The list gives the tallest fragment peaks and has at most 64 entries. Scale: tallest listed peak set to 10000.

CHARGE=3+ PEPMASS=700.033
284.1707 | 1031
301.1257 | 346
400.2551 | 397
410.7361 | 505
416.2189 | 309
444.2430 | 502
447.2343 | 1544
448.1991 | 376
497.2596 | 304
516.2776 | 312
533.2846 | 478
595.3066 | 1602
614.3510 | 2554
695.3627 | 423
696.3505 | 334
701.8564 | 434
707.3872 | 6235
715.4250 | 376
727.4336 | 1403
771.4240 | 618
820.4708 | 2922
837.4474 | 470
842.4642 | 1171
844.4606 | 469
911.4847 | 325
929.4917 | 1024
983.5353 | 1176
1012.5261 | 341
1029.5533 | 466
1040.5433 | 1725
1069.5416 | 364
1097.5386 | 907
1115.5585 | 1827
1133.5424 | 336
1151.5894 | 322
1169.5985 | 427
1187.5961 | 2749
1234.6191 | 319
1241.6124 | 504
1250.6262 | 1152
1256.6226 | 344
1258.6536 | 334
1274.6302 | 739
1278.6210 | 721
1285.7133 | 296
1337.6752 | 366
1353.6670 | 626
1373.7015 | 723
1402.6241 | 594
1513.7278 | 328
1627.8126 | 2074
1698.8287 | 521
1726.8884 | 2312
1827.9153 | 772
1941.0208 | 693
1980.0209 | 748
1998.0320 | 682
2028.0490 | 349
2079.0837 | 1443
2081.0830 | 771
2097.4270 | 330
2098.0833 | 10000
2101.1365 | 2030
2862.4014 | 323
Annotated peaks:
  284.1707 y2
  400.2551 b4
  410.7361 y6²⁺
  444.2430 int(SIKD)
  447.2343 y3
  448.1991 int(FYH)
  614.3510 b6
  696.3505 b13²⁺
  707.3872 y5
  727.4336 b7
  820.4708 y6
  842.4642 b8
  911.4847 b9-H2O
  929.4917 b9
  983.5353 y7
  1040.5433 y8
  1097.5386 b11-H2O
  1115.5585 b11
  1151.5894 y9-H2O
  1169.5985 y9
  1250.6262 a12
  1256.6226 y10
  1278.6210 b12
  1373.7015 b13-H2O
  1698.8287 y14
  2098.0833 prec
Top hit: ASIKDVLDSEGYLLFYHK
Confidence: confident
Modifications: none
Chemical formula: C98H148N22O29
Theoretical neutral mass: 2097.0783 Da
Explained intensity: 60%
Cleavages seen: 11 of 17
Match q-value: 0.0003
Measured neutral mass: 2097.077 Da
Stretches of unproven order: A1-K4, D5-V6, L14-F15, H17-K18

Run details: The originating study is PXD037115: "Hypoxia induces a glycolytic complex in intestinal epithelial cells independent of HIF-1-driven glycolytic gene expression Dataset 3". The biological source of the sample is Homo sapiens. Experimental condition: strain: Caco-2; material: cells. The digest was prepared with trypsin. MS instrument: Q Exactive. Peaks come from MaxQuant's processed lists, in which most multiply charged fragments are given as 1+.